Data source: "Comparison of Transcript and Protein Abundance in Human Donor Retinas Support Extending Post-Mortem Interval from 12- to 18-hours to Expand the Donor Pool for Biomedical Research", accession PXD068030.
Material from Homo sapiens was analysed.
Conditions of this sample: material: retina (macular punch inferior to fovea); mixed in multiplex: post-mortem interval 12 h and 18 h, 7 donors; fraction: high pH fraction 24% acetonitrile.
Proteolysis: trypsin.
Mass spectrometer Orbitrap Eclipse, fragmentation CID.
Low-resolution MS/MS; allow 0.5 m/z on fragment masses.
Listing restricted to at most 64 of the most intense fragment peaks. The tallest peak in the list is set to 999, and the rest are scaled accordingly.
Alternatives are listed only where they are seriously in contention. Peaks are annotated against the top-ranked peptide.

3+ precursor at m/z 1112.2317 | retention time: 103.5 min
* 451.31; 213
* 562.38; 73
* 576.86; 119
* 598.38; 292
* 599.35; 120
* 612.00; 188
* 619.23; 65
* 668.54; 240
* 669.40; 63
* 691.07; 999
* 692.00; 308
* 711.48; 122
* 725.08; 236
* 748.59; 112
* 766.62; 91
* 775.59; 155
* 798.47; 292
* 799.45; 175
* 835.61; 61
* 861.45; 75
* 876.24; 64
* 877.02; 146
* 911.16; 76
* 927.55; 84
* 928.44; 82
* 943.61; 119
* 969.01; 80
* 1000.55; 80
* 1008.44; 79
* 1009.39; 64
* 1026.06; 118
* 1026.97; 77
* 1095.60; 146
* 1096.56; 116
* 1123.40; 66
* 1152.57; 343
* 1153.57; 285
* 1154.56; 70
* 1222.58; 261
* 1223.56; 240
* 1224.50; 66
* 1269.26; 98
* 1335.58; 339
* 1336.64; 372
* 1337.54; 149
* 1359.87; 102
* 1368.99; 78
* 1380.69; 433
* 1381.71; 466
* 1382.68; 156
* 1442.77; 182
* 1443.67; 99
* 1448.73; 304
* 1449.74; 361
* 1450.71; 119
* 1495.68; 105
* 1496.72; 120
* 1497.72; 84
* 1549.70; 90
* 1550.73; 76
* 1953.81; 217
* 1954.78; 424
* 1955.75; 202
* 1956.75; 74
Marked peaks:
451.31 y1 +K[TMTpro]
598.38 y2 +F
711.48 y3 +L
798.47 y4 +S
927.55 y5 +E
1095.60 y7 +PA
1152.57 y8 +G
576.86 y8^2+
1380.69 y10 +PM
691.07 y10^2+
1495.68 y11 +D
748.59 y11^2+
835.61 y13^2+ +SS
943.61 y15^2+ +TD
861.45 b5
1008.44 b6 +F
1123.40 b7 +D
562.38 b7^2+
1222.58 b8 +V
612.00 b8^2+
1335.58 b9 +I
668.54 b9^2+
1448.73 b10 +I
725.08 b10^2+
1549.70 b11 +T
775.59 b11^2+
876.24 b13^2+ +DS
1953.81 b15 +SD
1026.06 b16^2+ +P
911.16 b14-H2O^2+
1359.87 b23-H2O^2+
599.35 y2 13C
799.45 y4 13C
1009.39 b6 13C
1096.56 y7 13C
1153.57 y8 13C
1223.56 b8 13C
1381.71 y10 13C
1496.72 y11 13C
1550.73 b11 13C
Candidate sequences:
1. [TMTpro]-QNQDAFDVIITDSSDPMGPAESLFK[TMTpro] isolated at M+1 (90%)
Mods: a TMTpro tag on the N-terminus and a TMTpro tag on K25; Chemical formula: C134[13C]14H231N31[15N]4O49S; Theoretical neutral mass: 3332.6732 Da; Share of listed intensity explained: 69%; Bond coverage: 19 of 24; Source protein: Spermidine synthase (SRM, P19623); Location: 162-186; Taxon: Homo sapiens; Measured neutral mass: 3333.673 Da (M+1 peak)